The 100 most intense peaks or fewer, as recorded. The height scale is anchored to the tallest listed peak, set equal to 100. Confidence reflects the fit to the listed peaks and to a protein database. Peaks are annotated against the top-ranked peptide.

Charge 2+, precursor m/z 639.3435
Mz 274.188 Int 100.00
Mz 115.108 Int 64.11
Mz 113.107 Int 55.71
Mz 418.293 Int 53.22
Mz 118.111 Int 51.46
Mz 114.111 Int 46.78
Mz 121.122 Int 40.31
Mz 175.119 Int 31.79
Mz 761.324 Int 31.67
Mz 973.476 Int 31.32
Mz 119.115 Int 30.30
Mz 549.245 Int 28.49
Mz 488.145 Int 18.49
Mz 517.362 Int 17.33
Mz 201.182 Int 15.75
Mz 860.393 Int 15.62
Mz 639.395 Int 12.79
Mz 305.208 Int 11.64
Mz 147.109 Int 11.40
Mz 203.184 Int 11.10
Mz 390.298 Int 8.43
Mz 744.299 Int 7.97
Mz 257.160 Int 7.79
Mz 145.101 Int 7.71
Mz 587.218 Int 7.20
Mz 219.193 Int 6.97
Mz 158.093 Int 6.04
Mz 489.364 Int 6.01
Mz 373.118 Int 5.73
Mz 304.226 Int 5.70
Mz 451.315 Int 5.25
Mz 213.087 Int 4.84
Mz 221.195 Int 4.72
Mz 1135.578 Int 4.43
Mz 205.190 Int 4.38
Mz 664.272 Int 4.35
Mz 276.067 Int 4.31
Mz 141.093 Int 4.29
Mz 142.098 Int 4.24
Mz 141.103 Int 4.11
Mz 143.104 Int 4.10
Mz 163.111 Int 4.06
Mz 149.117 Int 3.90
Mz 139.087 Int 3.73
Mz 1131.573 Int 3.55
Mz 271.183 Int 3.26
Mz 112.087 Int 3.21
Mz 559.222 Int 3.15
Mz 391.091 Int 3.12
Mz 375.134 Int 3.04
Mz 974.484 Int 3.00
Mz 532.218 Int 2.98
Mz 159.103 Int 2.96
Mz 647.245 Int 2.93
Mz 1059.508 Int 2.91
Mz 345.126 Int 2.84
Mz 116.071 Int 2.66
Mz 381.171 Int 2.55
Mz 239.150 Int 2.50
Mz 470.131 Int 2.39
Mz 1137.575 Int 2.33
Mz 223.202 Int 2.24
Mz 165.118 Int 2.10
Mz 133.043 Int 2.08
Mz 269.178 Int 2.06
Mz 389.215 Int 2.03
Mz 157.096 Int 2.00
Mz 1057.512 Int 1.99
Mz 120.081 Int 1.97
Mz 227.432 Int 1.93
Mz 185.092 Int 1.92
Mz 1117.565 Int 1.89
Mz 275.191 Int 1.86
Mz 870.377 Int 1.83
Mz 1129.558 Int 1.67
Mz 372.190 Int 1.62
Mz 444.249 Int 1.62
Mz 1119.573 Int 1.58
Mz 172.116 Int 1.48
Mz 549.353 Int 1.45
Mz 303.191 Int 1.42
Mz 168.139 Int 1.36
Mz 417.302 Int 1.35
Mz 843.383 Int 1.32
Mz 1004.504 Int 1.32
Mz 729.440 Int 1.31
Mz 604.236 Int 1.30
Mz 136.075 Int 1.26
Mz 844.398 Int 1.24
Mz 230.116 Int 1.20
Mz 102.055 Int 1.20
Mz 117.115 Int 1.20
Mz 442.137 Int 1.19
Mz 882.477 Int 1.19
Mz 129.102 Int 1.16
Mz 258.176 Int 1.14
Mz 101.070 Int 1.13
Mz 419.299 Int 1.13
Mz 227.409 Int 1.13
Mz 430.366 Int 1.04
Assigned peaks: 175.119 -> y1 +R | 274.188 -> y2 +V | 389.215 -> y3 +D | 549.245 -> y4 +C[+57.0215] | 664.272 -> y5 +D | 761.324 -> y6 +P | 381.171 -> y6++ | 860.393 -> y7 +V | 418.293 -> b1 +[+304.2054]-L | 517.362 -> b2 +V | 729.440 -> b4 +PD | 1004.504 -> b6 +C[+57.0215]D | 158.093 -> y1-NH3 | 257.160 -> y2-NH3 | 372.190 -> y3-NH3 | 532.218 -> y4-NH3 | 647.245 -> y5-NH3 | 744.299 -> y6-NH3 | 390.298 -> a1 | 185.092 -> PD-CO internal | 213.087 -> PD internal | 276.067 -> DC[+57.0215] internal | 373.118 -> PDC[+57.0215] internal | 375.134 -> C[+57.0215]DV internal | 391.091 -> DC[+57.0215]D internal | 488.145 -> PDC[+57.0215]D internal | 112.087 -> Imm-R-NH3 | 133.043 -> Imm-C(cam) | 113.107 -> reporter ion | 114.111 -> reporter ion | 115.108 -> reporter ion | 117.115 -> reporter ion | 118.111 -> reporter ion | 119.115 -> reporter ion | 121.122 -> reporter ion | 275.191 -> y2 iso1 | 419.299 -> b1 iso1
Possible peptides:
* [+304.2054]-LVPDC[+57.0215]DVR: confident
Modified residues: an iTRAQ 8-plex tag on the N-terminus and carbamidomethylation on C5
Calculated monoisotopic mass: 1276.6752 Da
Precursor error: -2.2 ppm
Bonds covered: 7 of 7
Neutral mass: 1276.672 Da

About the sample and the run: Sample source (organism): Capra hircus. Conditions of this sample: strain: Anhui white goat; material: ovary; itraq mix: prepubertal and pubertal ovaries. The digestion used trypsin. The measurements were made on Q Exactive HF.